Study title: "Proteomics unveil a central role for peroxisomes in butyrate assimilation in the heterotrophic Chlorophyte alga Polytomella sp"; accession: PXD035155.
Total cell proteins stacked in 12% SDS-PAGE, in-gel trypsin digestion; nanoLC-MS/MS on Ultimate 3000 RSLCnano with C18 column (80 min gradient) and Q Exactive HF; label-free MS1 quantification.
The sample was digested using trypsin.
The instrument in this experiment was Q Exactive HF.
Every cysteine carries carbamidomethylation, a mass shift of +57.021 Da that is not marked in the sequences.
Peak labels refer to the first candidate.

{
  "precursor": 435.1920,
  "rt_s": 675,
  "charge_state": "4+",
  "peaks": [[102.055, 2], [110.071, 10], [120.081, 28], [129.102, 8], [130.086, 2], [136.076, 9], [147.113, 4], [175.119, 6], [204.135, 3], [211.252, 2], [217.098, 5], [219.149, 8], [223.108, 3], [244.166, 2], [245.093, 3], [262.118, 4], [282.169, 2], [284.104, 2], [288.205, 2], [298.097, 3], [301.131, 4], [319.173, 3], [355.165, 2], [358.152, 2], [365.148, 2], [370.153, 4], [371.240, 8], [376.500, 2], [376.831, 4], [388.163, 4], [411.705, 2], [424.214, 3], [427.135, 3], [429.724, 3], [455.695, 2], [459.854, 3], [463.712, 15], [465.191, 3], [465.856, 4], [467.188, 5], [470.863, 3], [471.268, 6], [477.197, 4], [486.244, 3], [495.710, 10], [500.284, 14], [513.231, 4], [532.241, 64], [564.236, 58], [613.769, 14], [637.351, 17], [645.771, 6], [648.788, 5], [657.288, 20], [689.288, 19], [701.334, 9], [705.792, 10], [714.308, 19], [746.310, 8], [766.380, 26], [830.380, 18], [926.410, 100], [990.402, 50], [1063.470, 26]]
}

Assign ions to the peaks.
102.06 -> Imm-E, 110.07 -> Imm-H, 120.08 -> Imm-F, 136.08 -> Imm-Y, 175.12 -> y1, 219.15 -> a2, 288.21 -> y2, 365.15 -> NSY internal, 370.15 -> SYH-H2O internal, 371.24 -> y3-CH4SO, 376.50 -> y8(3+), 388.16 -> SYH internal, 459.85 -> y10(3+), 463.71 -> y7-CH4SO(2+), 495.71 -> y7(2+), 500.28 -> y4-CH4SO, 532.24 -> y8-CH4SO(2+), 564.24 -> y8(2+), 613.77 -> y9-CH4SO(2+), 645.77 -> y9(2+), 657.29 -> y10-CH4SO(2+), 689.29 -> y10(2+), 701.33 -> y5, 714.31 -> y11-CH4SO(2+), 746.31 -> y11(2+), 766.38 -> y6-CH4SO, 830.38 -> y6, 926.41 -> y7-CH4SO, 990.40 -> y7, 1063.47 -> y8-CH4SO

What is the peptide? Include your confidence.
VFNSYHCEHEM[Oxidation]LR
Assignment confidence: 0.99
Lower-ranked matches: none

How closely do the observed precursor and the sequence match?
A theoretical m/z of 435.1923 puts the error at -0.6 ppm.

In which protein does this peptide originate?
Glycine cleavage system P-protein N-terminal domain-containing protein (PPAR00522_LOCUS19934, A0A7S0VS26, Polytomella parva), residues 612 to 624.

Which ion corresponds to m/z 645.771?
m/z 645.771, ion y9(2+), the last 9 residues (YHCEHEMLR), charge 2+.